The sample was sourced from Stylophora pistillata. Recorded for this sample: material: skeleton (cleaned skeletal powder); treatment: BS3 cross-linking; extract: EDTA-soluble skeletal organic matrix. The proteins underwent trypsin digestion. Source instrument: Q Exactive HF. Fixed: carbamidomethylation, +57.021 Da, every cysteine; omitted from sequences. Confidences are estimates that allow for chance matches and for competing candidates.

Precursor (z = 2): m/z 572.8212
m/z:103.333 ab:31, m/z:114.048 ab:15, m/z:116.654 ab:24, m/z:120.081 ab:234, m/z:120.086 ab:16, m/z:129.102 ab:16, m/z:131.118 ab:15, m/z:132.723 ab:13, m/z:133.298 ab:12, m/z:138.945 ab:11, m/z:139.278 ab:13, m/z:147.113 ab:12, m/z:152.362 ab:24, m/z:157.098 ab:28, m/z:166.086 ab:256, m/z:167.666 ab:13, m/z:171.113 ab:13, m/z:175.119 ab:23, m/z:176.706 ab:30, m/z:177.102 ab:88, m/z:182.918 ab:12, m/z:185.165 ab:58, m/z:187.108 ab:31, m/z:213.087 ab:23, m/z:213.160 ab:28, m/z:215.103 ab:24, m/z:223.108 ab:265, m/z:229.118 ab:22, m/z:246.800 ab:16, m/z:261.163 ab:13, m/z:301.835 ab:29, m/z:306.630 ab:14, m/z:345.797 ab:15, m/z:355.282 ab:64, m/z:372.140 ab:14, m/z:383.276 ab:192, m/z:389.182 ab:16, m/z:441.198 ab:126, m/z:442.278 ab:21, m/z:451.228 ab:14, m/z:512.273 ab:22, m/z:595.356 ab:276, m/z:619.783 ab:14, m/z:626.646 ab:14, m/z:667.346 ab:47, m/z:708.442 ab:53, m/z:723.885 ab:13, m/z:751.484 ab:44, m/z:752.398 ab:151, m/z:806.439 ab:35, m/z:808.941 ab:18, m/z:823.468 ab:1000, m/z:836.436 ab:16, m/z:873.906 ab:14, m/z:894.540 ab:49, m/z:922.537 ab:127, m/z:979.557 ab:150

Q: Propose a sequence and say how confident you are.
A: RIIPDIDVGF (99%)

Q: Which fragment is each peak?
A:
immonium F	120.081
internal VG-CO	129.102
internal VG	157.098
y1	166.086
internal DV-CO	187.108
internal PD	213.087
internal DV	215.103
y2	223.108
internal DI	229.118
a3	355.282
b3	383.276
internal PDID	441.198
b5	595.356
b6	708.442
b7-NH3	806.439
b7	823.468
a8	894.540
b8	922.537
b9	979.557

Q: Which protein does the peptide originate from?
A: Hemicentin-1 (HMCN1, A0A2B4SKM3), residues 638 to 647.